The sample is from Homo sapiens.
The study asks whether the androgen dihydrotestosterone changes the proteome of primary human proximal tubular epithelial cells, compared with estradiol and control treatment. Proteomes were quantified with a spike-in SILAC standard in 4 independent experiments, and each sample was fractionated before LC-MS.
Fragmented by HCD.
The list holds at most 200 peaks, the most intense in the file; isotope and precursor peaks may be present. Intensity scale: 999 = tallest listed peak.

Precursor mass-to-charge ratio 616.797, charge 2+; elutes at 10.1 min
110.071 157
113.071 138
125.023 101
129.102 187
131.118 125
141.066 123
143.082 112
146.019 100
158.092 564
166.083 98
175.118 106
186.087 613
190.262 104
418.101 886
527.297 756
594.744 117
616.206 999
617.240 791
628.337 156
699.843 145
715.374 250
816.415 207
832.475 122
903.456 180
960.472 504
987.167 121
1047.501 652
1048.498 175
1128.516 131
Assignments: y1 at 175.118, y5 at 527.297, y6 at 628.337, y7 at 715.374, y8 at 816.415, y9 at 903.456, y10 at 960.472, y11 at 1047.501, b2 at 186.087, a2 at 158.092, y11 isotope at 1048.498
Candidates, best first: {"NASGSTSTPAPSR": "high, 99%"}
Chemical formula: C48H81N17O21
Bond coverage: 8 of 12
Source protein: ATP-citrate synthase (ACLY, P53396)
Species: Homo sapiens